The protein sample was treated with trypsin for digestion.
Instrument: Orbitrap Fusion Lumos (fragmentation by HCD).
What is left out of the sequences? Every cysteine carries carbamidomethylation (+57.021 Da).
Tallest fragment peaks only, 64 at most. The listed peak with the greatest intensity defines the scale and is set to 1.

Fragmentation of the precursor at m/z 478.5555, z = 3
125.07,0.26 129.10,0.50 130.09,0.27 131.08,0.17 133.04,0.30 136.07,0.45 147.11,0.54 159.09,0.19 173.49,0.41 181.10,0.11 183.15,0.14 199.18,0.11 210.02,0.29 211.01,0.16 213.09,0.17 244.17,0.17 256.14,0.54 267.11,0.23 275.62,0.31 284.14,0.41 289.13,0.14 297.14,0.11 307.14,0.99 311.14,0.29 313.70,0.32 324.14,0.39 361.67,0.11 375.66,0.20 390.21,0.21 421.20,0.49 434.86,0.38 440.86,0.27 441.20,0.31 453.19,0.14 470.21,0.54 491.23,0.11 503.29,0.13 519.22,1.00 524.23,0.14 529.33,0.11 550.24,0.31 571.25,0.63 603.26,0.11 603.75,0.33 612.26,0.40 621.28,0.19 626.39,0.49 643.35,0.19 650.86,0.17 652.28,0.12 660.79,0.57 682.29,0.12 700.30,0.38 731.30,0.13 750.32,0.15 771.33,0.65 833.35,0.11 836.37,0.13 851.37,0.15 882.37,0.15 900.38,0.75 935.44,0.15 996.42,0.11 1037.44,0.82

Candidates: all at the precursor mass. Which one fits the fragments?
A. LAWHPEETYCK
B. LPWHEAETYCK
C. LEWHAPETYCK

LPWHEAETYCK, option B. Looking at matched b and y ions, we get 6 for A, 11 for B and 6 for C.

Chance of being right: 99%
Marked peaks: y1-H2O+ (129.10), y1-NH3+ (130.09), imm. C(cam) (133.04), imm. Y (136.07), y1+ (147.11), imm. W (159.09), a2+ (183.15), int(PW-CO) (256.14), int(HE) (267.11), int(PW) (284.14), y2-H2O+ (289.13), y2+ (307.14), int(WH) (324.14), int(PWH) (421.20), y10+++ (440.86), y10+++ iso1 (441.20), int(WHE) (453.19), y3+ (470.21), y8++ (519.22), int(WHEA) (524.23), int(PWHE) (550.24), y4+ (571.25), y9-H2O++ (603.26), y9-NH3++ (603.75), y9++ (612.26), int(PWHEA) (621.28), y10++ (660.79), y5-H2O+ (682.29), y5+ (700.30), int(PWHEAE) (750.32), y6+ (771.33), y7-H2O+ (882.37), y7+ (900.38), y8+ (1037.44)